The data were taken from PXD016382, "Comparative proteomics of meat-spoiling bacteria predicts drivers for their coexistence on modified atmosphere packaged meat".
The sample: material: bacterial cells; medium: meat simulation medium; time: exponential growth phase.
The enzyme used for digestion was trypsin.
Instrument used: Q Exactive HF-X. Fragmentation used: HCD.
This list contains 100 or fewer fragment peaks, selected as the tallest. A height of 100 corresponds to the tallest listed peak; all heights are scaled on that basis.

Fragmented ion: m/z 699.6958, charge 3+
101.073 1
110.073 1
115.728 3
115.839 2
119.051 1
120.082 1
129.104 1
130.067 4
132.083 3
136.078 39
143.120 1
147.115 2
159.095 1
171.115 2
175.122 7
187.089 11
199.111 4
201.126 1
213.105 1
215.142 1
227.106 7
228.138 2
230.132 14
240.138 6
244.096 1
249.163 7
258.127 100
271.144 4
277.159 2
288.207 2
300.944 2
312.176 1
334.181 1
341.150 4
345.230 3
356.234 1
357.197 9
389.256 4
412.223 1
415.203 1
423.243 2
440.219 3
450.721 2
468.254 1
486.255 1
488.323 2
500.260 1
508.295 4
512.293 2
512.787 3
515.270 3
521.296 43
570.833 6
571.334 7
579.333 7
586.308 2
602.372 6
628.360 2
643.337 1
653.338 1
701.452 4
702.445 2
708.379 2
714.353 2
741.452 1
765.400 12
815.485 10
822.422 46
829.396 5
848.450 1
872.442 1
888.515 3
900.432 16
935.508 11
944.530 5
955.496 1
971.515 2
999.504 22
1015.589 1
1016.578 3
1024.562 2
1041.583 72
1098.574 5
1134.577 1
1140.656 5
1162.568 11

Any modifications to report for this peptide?
No, there is none to report.

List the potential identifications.
TAIHYGADAVYIGGEAYGLR - firm, 99%

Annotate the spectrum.
110.073 H immonium; 136.078 Y immonium; 175.122 y1+; 228.138 int. IGG; 244.096 int. GAD; 288.207 y2+; 334.181 int. AVY; 345.230 y3+; 415.203 b8++; 423.243 b4+; 450.721 b9++; 468.254 y9++; 500.260 b10++; 508.295 y4+; 579.333 y5+; 586.308 b5+; 708.379 y6+; 765.400 y7+; 822.422 y8+; 829.396 b8+; 872.442 a9+; 900.432 b9+; 935.508 y9+; 971.515 a10+; 999.504 b10+; 1098.574 y10+; 1134.577 a11+; 1162.568 b11+
Probably co-isolated: AWVPENVNVTIR, 2+, precursor 699.39. Ions: 258.127 b2+; 357.197 b3+; 389.256 y3+; 488.323 y4+; 602.372 y5+; 815.485 y7+; 944.530 y8+; 1041.583 y9+; 1140.656 y10+